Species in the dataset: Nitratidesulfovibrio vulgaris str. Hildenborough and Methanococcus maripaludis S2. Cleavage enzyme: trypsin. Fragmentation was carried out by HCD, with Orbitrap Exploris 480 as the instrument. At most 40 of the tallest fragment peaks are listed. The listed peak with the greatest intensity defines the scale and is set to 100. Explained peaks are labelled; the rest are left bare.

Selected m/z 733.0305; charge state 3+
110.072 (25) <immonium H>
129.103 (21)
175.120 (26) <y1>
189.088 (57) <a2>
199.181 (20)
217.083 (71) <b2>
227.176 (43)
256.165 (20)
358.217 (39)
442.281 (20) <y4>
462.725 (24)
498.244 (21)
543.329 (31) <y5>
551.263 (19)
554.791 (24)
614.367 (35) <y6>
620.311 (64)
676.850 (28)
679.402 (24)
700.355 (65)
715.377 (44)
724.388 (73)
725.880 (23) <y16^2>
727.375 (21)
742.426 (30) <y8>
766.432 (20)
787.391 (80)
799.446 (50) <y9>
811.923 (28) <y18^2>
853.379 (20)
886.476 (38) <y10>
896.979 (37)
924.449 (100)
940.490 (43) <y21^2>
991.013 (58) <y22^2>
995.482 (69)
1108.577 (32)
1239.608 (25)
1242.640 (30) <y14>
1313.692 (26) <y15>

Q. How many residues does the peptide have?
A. A total of 24 residues.

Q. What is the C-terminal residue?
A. Arginine [R].

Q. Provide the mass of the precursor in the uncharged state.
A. Computed: 2196.070 Da. Method: (m/z − 1.00728) × 3.

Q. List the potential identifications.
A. SETTGVTAHAGPTTSGGAATGPLR (prob. 90%)

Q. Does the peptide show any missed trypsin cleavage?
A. No, none.

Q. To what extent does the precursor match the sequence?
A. The error is -3.4 ppm, given a calculated m/z of 733.0330.